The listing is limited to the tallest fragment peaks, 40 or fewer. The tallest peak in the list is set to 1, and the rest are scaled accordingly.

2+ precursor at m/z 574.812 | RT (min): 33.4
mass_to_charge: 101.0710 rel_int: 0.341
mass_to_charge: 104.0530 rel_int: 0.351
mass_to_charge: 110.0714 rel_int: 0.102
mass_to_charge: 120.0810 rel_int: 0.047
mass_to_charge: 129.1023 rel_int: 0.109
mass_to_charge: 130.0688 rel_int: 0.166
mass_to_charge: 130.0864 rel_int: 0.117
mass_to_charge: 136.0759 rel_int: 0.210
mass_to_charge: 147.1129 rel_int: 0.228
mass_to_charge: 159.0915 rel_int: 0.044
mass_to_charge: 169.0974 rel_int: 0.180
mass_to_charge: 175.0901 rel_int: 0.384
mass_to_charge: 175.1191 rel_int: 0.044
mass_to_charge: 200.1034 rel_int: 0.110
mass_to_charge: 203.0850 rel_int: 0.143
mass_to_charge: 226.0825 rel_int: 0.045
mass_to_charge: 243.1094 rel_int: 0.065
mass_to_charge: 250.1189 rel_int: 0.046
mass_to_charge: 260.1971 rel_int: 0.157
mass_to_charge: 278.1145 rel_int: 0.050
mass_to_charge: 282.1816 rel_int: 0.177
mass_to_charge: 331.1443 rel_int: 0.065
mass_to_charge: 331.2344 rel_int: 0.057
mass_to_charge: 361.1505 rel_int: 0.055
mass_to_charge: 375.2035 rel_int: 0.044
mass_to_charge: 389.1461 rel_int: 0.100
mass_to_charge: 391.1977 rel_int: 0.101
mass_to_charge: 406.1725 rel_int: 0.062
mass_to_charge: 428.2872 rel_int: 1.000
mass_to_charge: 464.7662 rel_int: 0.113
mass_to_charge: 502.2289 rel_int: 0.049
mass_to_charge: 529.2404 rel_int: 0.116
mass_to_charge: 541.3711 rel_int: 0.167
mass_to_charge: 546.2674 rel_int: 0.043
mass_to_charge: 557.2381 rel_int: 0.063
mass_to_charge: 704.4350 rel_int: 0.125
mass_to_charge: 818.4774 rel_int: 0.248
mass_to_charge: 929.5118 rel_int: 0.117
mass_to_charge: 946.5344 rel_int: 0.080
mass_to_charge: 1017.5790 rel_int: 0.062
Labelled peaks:
101.0710	Imm-Q
104.0530	Imm-M
129.1023	y1-18
130.0864	y1-17
136.0759	Imm-Y
147.1129	y1
169.0974	PA internal
175.0901	a2
200.1034	AQ internal
203.0850	b2
243.1094	QN internal
250.1189	NY-28 internal
260.1971	y2
278.1145	NY internal
282.1816	LPA internal
331.1443	b3
331.2344	y3
391.1977	NYL internal
406.1725	QNY internal
428.2872	y4
541.3711	y5
704.4350	y6
818.4774	y7
929.5118	y8-17
946.5344	y8
1017.5790	y9
Likeliest peptide: MAQNYLPAIK (very high)
Modifications: none | Molecular formula: C52H85N13O14S | Theoretical neutral mass: 1147.6060 Da | Cleavages seen: 9 of 9 | Neutral mass: 1147.609 Da | Termini: one end was not made by the enzyme | Residues whose order the peaks leave open: none

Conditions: Digest: trypsin. Ion dissociation was performed by HCD.